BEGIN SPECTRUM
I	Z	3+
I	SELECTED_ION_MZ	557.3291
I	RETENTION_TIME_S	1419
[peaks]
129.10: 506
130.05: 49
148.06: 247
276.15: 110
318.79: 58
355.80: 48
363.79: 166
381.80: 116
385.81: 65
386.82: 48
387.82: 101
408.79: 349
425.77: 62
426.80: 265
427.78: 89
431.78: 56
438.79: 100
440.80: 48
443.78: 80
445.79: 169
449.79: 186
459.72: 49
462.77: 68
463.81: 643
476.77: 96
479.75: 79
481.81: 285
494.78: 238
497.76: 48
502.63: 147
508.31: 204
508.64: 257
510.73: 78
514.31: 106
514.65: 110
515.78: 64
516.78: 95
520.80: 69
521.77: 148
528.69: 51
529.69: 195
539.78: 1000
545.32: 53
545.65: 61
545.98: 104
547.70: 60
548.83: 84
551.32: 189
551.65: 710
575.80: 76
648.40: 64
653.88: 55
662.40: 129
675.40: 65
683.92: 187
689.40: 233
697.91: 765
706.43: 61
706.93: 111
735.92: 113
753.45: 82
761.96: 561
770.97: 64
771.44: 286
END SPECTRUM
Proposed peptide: KAVLRKERDNLAKE
ID confidence: 90%
Precursor error: +1.2 ppm
Bonds covered: 6 of 13
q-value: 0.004
Order not shown by the fragments: V3-D9, N10-L11
Peak annotations:
m/z 130.05: y1-H2O
m/z 148.06: y1
m/z 276.15: y2
m/z 548.83: b9++
m/z 551.32: p-H2O+++
m/z 551.65: p-NH3+++
m/z 653.88: b11-NH3++
m/z 662.40: b11++
m/z 689.40: b12-NH3++
m/z 697.91: b12++
m/z 735.92: y12++
m/z 753.45: b13-NH3++
m/z 761.96: b13++
m/z 771.44: y13++

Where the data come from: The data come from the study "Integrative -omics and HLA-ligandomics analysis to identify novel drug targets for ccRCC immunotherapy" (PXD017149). The sample is from Homo sapiens. HLA class I (W6/32) and class II (Tü39, L243) peptide complexes immunoaffinity purified from tissue; peptides analysed by reversed-phase nanoLC-MS/MS on LTQ Orbitrap, five technical replicates per sample; Proteome Discoverer search, unspecific cleavage, 5% FDR. Recorded for this sample: material: tumor tissue; clinical group: clear cell renal cell carcinoma; extract: HLA class II peptides (Tü39 and L243 immunoprecipitation). Protease digestion: not performed. MS instrument: LTQ Orbitrap | fragmentation: HCD.